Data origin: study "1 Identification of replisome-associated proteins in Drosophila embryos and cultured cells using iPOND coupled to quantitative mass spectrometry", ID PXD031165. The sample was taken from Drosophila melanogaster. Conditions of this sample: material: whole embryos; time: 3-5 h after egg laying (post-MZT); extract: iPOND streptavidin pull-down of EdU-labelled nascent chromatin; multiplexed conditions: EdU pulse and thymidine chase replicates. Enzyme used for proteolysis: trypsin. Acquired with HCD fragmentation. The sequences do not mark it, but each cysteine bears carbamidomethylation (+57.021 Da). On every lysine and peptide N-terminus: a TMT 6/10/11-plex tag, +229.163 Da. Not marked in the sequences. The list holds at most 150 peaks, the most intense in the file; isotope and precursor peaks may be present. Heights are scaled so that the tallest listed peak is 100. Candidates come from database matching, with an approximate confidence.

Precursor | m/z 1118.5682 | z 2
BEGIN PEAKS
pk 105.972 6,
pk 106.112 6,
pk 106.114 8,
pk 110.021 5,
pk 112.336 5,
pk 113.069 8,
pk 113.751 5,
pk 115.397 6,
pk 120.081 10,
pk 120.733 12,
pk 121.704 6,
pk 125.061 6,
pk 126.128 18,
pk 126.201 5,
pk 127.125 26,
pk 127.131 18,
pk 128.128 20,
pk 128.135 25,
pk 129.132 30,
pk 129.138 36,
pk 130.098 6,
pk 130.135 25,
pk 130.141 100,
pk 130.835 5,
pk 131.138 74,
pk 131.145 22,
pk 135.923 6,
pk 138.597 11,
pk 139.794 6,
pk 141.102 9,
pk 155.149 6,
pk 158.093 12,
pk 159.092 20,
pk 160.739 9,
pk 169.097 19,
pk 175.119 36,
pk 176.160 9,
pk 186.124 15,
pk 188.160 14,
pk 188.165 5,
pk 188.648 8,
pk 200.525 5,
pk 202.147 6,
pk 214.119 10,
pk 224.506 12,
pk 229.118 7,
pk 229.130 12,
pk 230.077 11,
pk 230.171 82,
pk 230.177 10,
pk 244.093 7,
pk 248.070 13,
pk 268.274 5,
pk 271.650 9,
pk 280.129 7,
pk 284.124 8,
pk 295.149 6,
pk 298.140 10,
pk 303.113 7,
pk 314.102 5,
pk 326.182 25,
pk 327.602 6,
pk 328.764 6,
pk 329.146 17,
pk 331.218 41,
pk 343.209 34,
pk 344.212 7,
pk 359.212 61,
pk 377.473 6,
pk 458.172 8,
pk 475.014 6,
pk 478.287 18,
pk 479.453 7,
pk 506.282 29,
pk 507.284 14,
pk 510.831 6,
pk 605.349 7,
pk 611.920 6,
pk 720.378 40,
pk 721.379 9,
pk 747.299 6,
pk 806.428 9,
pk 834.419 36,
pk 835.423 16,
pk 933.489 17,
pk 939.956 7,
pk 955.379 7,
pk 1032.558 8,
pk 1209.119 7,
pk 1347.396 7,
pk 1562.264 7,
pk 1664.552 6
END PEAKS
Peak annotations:
mz,ion
175.119,y1 +R
343.209,y3 +PA
359.212,b1 +E
506.282,b2 +F
605.349,b3 +V
720.378,b4 +D
834.419,b5 +N
933.489,b6 +V
1032.558,b7 +V
158.093,y1-NH3
229.130,y2-NH3
326.182,y3-NH3
331.218,a1
478.287,a2
806.428,a5
141.102,PA-CO internal
169.097,PA internal
186.124,NV-CO internal
214.119,NV internal
229.118,VE internal
230.077,DN internal
248.070,SC internal
329.146,VDN internal
120.081,imm F
159.092,imm W
230.171,whole tag
126.128,reporter
127.125,reporter
127.131,reporter
128.128,reporter
128.135,reporter
129.132,reporter
129.138,reporter
130.135,reporter
130.141,reporter
131.138,reporter
131.145,reporter
344.212,y3 isotope
507.284,b2 isotope
721.379,b4 isotope
835.423,b5 isotope
Proposed peptide: EFVDNVVEVSCSWIPAR
Confidence: 0.99
Close rivals: none found
Mods: only the fixed ones
Backbone bonds with an ion: 9 of 16
Observed mass: 2235.122 Da